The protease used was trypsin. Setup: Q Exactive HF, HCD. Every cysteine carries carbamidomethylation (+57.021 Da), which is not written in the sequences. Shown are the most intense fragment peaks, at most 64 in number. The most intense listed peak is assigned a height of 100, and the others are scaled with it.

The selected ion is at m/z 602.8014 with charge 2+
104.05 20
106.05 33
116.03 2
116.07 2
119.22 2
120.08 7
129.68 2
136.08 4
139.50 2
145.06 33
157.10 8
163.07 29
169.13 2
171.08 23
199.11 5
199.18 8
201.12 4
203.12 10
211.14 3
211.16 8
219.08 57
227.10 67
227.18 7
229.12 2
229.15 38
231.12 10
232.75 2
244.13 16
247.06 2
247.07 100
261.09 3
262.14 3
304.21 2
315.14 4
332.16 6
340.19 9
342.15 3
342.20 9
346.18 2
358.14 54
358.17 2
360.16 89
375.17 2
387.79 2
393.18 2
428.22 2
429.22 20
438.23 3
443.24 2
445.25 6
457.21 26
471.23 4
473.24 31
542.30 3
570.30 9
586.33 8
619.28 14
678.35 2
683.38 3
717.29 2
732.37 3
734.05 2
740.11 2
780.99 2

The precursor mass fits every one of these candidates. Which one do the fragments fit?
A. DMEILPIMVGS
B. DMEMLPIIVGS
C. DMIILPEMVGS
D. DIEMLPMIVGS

The answer is C. Number of matched b and y ions: 5 for A, 5 for B, 10 for C and 5 for D.

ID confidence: 99%
Fragment annotation: 106.05: y1, 163.07: y2, 262.14: y3, 393.18: y4, 619.28: y6, 247.07: b2, 360.16: b3, 473.24: b4, 586.33: b5, 683.38: b6, 145.06: y2-H2O, 244.13: y3-H2O, 375.17: y4-H2O, 342.15: b3-H2O, 219.08: a2, 332.16: a3, 445.25: a4, 157.10: internal-VG, 199.11: internal-PE-CO, 199.18: internal-II-CO, 203.12: internal-MV-CO, 211.14: internal-LP, 227.10: internal-PE, 227.18: internal-II, 231.12: internal-MV, 261.09: internal-EM, 340.19: internal-LPE, 358.14: internal-PEM, 457.21: internal-PEMV, 471.23: internal-LPEM, 104.05: immonium M